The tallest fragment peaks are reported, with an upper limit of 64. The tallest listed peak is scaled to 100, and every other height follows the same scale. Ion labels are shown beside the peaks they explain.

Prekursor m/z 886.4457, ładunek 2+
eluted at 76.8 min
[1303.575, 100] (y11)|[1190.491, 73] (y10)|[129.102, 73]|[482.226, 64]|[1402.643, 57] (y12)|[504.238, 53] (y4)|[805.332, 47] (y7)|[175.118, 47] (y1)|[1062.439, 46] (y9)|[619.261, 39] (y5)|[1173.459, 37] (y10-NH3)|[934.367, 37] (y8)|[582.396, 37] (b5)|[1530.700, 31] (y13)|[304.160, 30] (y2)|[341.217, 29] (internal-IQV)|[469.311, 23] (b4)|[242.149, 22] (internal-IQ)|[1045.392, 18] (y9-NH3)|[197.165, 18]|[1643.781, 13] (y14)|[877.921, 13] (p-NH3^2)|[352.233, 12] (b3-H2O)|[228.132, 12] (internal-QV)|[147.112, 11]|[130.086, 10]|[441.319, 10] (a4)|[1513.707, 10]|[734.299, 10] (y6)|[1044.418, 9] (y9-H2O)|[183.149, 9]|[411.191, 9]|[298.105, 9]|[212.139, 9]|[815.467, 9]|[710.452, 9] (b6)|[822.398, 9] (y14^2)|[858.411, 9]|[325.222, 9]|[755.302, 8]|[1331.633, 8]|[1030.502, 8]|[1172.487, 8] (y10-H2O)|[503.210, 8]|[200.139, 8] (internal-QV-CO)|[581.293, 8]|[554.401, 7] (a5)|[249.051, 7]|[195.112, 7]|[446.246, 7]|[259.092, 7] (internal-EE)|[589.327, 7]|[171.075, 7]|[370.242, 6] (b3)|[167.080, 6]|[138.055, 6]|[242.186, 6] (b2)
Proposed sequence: KIQVLQQQ[+0.9840]ADDAEER, 99%
Modified residues: deamidation on Q8
Calculated monoisotopic mass: 1770.8748 Da
Share of listed intensity explained: 72%
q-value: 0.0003
Measured neutral mass: 1770.877 Da
Order not shown by the fragments: A12-E13

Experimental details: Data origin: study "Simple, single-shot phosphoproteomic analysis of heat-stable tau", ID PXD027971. Species listed for the study: Macaca mulatta and Rattus norvegicus. Conditions of this sample: material: dorsolateral prefrontal cortex; time: 15.5 years of age; age group: young; extract: heat-stable fraction, total lysate (unenriched). The protease here was trypsin. The instrument was Q Exactive.